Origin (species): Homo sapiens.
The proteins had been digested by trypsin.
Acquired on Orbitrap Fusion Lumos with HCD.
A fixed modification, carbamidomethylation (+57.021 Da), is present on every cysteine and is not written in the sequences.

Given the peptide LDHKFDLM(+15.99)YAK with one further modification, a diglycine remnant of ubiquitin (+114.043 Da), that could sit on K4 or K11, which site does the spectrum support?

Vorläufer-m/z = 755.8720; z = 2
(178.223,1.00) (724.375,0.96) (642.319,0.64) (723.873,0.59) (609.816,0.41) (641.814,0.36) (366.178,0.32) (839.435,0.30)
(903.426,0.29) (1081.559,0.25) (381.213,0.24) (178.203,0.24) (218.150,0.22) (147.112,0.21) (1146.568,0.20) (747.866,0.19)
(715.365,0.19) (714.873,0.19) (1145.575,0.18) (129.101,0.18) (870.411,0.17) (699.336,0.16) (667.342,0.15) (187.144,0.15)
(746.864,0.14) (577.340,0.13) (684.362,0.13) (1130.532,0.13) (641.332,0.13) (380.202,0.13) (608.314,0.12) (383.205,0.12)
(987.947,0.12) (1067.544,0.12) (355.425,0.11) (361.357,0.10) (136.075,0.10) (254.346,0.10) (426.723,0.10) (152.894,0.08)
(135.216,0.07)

The ion evidence from y2+ at 218.150, y3+ at 381.213 and y7+ at 903.426 matches a modified K4 and not a modification on K11. Site: K4. Peptide: LDHK(+114.04)FDLM(+15.99)YAK.

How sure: 99%
Fragment assignments: 129.101 is y1-H2O+, 136.075 is Imm-Y, 147.112 is y1+, 218.150 is y2+, 366.178 is b3+, 381.213 is y3+, 608.314 is b4+, 609.816 is y9-CH4SO++, 641.332 is y5+, 641.814 is y9++, 699.336 is y10++, 723.873 is parent-CH4SO++, 724.375 is parent-CH4SO++ isotope, 746.864 is parent-H2O++, 839.435 is y7-CH4SO+, 870.411 is b6+, 903.426 is y7+, 1130.532 is b8+, 1145.575 is y8+